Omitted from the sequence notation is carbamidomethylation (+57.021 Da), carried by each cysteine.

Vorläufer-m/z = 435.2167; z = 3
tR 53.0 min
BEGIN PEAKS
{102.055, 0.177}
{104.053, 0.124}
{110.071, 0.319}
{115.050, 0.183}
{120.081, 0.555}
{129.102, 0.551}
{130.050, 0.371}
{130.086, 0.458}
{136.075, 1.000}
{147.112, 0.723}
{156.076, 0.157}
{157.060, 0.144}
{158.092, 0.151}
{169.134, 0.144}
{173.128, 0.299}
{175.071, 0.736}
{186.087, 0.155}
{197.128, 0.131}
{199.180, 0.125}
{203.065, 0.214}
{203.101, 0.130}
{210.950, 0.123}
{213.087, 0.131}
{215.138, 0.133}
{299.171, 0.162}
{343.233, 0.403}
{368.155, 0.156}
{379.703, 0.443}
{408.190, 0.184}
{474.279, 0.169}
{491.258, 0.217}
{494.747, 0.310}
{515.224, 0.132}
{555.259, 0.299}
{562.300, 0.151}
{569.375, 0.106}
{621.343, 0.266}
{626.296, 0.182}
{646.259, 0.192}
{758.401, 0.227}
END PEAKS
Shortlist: {"DSITEHFMPVK": 0.99}
Mods: none; Calculated mass: 1302.6278 Da; Error: +0.3 ppm; Bonds covered: 7 of 10; Species: Homo sapiens; Residues whose order the peaks leave open: D1-S2, T4-E5, P9-V10
Fragment assignments:
- y1, 147.112
- y3, 343.233
- y4, 474.279
- y5, 621.343
- y6, 758.401
- y6^2, 379.703
- y8^2, 494.747
- b2, 203.065
- y1-H2O, 129.102
- y1-NH3, 130.086
- a2, 175.071
- int PV-CO, 169.134
- int PV, 197.128
- int IT, 215.138
- int TEH, 368.155
- int TEHF, 515.224
- Imm-E, 102.055
- Imm-M, 104.053
- Imm-H, 110.071
- Imm-F, 120.081
Probably co-isolated: NALESYAFNM[Oxidation]K, charge 3, m/z 435.20; its peaks: b2 186.087, b3 299.171, y3 408.190, y4 555.259, y5 626.296

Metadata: Derived from Homo sapiens. Conditions of this sample: material: ejaculated spermatozoa. The digestion used trypsin. The fragmentation method was HCD.